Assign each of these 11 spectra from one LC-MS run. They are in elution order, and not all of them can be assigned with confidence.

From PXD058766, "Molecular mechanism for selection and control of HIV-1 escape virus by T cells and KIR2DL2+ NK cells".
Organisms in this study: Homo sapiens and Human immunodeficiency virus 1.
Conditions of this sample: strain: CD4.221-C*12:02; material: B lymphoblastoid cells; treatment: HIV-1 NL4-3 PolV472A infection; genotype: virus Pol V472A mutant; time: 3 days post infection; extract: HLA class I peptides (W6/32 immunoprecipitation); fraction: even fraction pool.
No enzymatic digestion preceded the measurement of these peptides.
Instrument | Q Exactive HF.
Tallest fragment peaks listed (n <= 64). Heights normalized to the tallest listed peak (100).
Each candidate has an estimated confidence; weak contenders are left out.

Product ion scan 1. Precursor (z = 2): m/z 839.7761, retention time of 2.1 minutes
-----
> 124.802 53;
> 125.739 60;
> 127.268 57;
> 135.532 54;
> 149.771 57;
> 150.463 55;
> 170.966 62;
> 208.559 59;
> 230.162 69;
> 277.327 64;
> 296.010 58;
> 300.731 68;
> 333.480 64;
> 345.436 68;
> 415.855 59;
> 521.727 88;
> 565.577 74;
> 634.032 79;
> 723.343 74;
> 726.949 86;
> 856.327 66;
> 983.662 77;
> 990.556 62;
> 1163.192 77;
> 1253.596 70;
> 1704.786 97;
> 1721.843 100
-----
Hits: not identified
Observed mass: 1677.538 Da

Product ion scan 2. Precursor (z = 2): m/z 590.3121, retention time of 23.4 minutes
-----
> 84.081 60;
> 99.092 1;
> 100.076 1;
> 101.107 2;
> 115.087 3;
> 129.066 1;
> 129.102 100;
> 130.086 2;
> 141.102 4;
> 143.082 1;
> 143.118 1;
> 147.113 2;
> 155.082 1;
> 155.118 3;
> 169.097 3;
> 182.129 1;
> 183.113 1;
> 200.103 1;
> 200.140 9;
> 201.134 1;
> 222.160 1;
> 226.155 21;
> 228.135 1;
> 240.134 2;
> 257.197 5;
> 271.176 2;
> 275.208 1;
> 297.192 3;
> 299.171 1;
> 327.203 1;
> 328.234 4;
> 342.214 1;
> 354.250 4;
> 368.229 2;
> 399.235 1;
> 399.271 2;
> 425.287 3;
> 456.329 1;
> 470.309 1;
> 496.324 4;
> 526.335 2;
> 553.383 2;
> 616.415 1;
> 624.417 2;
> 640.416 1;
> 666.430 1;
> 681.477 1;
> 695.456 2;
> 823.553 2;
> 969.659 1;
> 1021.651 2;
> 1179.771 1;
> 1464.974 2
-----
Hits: no reliable match
Observed mass: 1178.610 Da

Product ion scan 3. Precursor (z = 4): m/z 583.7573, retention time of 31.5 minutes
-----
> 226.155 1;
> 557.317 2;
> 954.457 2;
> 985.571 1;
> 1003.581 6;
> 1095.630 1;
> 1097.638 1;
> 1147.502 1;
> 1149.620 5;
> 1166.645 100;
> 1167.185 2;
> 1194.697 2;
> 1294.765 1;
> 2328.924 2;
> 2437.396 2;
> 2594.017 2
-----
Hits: no peptide assigned
Observed mass: 2331.000 Da

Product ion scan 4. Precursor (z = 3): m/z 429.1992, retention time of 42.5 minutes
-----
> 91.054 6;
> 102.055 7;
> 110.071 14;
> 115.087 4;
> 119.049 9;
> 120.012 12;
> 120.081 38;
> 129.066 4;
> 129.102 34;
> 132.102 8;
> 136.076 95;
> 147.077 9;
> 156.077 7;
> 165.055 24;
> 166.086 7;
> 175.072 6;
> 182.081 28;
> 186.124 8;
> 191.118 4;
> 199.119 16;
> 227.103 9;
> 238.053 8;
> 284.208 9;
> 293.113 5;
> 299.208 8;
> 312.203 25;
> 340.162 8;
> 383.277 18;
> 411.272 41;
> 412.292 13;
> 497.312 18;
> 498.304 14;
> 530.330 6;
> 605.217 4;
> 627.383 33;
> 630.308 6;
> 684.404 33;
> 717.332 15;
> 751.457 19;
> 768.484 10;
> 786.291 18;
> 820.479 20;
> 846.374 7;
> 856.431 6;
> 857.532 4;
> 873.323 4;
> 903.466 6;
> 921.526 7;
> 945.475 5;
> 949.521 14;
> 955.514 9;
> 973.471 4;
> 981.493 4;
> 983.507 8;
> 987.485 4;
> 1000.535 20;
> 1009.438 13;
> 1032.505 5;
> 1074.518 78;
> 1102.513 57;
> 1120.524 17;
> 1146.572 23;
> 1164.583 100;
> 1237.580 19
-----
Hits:
1. YIYEHREEF (confidence 0.80)
2. something unlisted (confidence 0.20)
Observed mass: 1284.576 Da
Interpreted peaks: [(102.055, "E immonium"), (110.071, "H immonium"), (120.081, "F immonium"), (136.076, "Y immonium"), (166.086, "y1"), (717.332, "y5"), (846.374, "y6"), (1009.438, "y7")]

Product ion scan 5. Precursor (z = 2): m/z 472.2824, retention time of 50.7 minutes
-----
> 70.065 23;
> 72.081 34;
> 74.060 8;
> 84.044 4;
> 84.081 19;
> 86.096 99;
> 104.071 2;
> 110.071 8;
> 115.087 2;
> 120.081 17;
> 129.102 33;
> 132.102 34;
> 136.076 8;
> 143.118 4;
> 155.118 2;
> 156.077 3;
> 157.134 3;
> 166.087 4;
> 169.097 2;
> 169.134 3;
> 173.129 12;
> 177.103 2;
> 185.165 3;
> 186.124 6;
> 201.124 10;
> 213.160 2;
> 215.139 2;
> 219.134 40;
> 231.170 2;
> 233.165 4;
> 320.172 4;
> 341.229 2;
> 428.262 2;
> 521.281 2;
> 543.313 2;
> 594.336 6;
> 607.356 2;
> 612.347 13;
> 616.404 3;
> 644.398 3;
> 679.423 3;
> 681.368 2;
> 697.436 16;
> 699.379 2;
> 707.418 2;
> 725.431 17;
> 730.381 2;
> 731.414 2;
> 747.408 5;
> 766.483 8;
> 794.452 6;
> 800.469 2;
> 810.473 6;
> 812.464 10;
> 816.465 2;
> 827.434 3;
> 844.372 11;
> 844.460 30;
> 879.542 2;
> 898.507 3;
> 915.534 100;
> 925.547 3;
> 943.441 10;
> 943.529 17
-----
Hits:
1. IRTGSPLSL (confidence 0.40)
2. RASLPSLSL (confidence 0.40)
3. something unlisted (confidence 0.20)
The evidence is split between these peptides.
Observed mass: 942.550 Da
Interpreted peaks, taking the likeliest candidate: [(70.065, "P immonium"), (74.060, "T immonium"), (86.096, "L/I immonium"), (132.102, "y1"), (201.124, "y2-H2O"), (219.134, "y2"), (428.262, "b4"), (594.336, "b6-H2O"), (612.347, "b6"), (697.436, "a7"), (707.418, "b7-H2O"), (725.431, "b7"), (794.452, "b8-H2O"), (812.464, "b8")]

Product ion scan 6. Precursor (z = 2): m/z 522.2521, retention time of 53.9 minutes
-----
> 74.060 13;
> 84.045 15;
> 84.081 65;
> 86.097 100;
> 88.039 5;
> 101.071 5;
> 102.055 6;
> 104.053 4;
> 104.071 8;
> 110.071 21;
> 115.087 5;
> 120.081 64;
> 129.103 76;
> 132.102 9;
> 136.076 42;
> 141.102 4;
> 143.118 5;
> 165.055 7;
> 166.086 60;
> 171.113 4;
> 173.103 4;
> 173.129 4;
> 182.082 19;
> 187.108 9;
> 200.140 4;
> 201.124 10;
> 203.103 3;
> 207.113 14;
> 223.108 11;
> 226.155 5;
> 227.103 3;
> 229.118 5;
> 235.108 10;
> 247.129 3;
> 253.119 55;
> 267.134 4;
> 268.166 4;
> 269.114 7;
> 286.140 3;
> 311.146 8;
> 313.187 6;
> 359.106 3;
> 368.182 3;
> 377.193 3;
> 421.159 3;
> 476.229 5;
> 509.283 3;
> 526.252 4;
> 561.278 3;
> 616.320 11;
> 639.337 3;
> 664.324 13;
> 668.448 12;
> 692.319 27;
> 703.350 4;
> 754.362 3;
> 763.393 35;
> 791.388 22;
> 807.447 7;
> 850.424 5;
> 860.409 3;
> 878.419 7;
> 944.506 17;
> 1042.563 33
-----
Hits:
1. YGRSPMVSF (confidence 0.90)
Matched intensity: 37%; Protein match: Transducin-like enhancer protein 3 (TLE3, Q04726); Observed mass: 1042.490 Da; Stretches of unproven order: Y1-R3, S4-P5
Interpreted peaks: [(104.053, "M immonium"), (120.081, "F immonium"), (136.076, "Y immonium"), (166.086, "y1"), (235.108, "y2-H2O"), (253.119, "y2"), (377.193, "b3"), (561.278, "b5"), (664.324, "a6"), (692.319, "b6"), (763.393, "a7"), (791.388, "b7"), (850.424, "a8"), (860.409, "b8-H2O"), (878.419, "b8")]

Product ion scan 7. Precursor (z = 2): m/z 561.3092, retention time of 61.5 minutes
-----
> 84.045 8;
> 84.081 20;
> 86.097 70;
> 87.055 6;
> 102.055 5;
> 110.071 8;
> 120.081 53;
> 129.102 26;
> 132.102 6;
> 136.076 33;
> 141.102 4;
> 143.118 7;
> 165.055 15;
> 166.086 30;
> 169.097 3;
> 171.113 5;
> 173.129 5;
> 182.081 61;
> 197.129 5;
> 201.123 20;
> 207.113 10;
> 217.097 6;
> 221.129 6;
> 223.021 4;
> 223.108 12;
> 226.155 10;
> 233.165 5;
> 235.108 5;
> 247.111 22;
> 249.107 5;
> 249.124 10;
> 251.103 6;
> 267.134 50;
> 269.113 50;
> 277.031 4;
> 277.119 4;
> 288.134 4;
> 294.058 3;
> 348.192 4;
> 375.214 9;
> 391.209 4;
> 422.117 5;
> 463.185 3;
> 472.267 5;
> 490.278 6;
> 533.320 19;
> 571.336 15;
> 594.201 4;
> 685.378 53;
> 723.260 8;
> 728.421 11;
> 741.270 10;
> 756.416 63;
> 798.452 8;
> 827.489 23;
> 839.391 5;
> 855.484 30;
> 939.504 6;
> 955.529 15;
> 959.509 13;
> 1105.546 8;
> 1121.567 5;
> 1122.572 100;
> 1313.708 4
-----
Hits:
1. RAFPVNAVTF (confidence 0.99)
Matched intensity: 35%; Protein match: Solute carrier family 25 member 45 (SLC25A45, Q8N413); Observed mass: 1120.604 Da; Stretches of unproven order: R1-F3
Interpreted peaks: [(87.055, "N immonium"), (120.081, "F immonium"), (166.086, "y1"), (249.124, "y2-H2O"), (267.134, "y2"), (348.192, "y3-H2O"), (375.214, "b3"), (472.267, "b4"), (571.336, "b5"), (685.378, "b6"), (728.421, "a7"), (756.416, "b7"), (827.489, "a8"), (855.484, "b8"), (939.504, "b9-NH3")]

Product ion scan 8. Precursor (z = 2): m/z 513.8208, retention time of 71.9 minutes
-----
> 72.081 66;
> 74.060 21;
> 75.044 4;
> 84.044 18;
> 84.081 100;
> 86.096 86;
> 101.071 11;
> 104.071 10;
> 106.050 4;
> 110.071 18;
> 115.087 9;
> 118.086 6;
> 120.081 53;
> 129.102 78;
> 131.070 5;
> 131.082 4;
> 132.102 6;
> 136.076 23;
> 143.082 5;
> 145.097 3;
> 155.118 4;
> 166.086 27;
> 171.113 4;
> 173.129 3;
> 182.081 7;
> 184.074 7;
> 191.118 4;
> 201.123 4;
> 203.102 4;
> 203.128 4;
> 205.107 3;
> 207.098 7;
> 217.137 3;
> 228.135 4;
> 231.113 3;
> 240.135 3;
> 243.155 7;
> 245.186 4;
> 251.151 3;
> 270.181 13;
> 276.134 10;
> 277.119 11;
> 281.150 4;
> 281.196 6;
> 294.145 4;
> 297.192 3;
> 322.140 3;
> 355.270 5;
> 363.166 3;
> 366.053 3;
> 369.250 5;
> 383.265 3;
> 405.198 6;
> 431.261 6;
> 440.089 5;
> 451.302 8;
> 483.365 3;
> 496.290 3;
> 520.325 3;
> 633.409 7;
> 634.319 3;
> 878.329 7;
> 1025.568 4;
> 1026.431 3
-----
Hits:
1. VAVHLILYV (confidence 0.55)
2. something unlisted (confidence 0.45)
Observed mass: 1025.627 Da
Interpreted peaks: [(72.081, "V immonium"), (86.096, "L/I immonium"), (110.071, "H immonium"), (118.086, "y1"), (136.076, "Y immonium"), (171.113, "b2"), (270.181, "b3"), (281.150, "y2"), (520.325, "b5"), (633.409, "b6")]

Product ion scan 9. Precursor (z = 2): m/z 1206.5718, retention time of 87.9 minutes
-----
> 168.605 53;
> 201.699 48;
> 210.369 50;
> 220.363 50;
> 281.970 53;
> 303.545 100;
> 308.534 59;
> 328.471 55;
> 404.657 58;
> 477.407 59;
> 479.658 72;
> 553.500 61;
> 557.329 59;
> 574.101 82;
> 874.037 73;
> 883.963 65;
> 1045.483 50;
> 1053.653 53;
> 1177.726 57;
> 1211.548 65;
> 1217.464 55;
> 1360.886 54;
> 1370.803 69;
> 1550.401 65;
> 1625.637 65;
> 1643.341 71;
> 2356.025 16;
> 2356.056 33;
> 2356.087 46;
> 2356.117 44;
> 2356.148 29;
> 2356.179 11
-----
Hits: no peptide assigned
Observed mass: 2411.129 Da

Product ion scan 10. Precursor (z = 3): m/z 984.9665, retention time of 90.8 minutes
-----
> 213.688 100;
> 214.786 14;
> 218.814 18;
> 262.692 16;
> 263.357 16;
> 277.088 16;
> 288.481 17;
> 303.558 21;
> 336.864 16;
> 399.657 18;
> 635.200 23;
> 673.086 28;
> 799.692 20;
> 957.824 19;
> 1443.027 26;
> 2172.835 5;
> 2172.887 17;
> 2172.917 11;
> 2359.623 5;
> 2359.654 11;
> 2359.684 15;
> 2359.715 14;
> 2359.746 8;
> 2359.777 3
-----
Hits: no confident match
Observed mass: 2951.878 Da

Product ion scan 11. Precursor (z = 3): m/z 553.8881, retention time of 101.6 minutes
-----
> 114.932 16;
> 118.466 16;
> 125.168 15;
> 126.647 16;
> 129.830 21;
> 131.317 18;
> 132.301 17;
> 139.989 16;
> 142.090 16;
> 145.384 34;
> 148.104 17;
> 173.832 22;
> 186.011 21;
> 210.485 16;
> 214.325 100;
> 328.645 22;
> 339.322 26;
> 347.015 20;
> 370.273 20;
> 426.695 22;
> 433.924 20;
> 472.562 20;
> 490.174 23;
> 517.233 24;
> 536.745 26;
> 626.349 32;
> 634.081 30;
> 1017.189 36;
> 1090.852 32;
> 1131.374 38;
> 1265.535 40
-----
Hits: unassigned
Observed mass: 1658.642 Da